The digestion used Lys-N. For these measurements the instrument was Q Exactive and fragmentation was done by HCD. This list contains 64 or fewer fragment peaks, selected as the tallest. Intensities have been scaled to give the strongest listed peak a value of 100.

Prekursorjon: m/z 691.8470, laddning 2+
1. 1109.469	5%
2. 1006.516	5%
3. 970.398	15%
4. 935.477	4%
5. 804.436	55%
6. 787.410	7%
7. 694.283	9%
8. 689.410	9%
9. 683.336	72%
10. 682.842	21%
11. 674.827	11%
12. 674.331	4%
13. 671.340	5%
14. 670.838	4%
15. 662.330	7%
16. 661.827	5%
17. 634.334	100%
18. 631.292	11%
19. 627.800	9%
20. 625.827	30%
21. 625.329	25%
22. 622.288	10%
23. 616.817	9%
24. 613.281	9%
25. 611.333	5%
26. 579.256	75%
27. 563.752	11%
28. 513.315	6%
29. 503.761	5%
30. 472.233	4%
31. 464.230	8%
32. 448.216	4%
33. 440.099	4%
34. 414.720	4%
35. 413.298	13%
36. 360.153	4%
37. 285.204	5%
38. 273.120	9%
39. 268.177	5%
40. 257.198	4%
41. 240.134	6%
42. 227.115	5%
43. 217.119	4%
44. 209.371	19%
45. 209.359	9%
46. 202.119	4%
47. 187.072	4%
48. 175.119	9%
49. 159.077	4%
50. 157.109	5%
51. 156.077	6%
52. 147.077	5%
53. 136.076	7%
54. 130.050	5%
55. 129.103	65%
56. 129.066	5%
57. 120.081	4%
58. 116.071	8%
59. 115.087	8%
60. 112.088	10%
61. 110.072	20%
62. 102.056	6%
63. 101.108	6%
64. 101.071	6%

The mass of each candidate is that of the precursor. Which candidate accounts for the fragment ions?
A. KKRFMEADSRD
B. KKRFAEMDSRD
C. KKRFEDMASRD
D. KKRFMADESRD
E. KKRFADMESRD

Answer: C (KKRFEDMASRD). Count the b and y ions that match: 8 for A, 8 for B, 14 for C, 8 for D and 8 for E.

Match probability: 0.99
Fragment assignments:
101.108 a(1)
102.056 imm E
112.088 imm R-NH3
120.081 imm F
159.077 int(AS)
257.198 b(2)
273.120 y(2)-NH3
285.204 int(KR)
360.153 y(3)-NH3
413.298 b(3)
448.216 y(4)
503.761 b(8)++
563.752 y(9)++
579.256 y(5)
616.817 b(10)-NH3++
625.329 b(10)++
625.827 b(10)++ 13C
627.800 y(10)++
682.842 precursor-H2O++
683.336 precursor-NH3++
689.410 b(5)
694.283 y(6)
787.410 b(6)-NH3
804.436 b(6)
935.477 b(7)
970.398 y(8)
1006.516 b(8)
1109.469 y(9)-NH3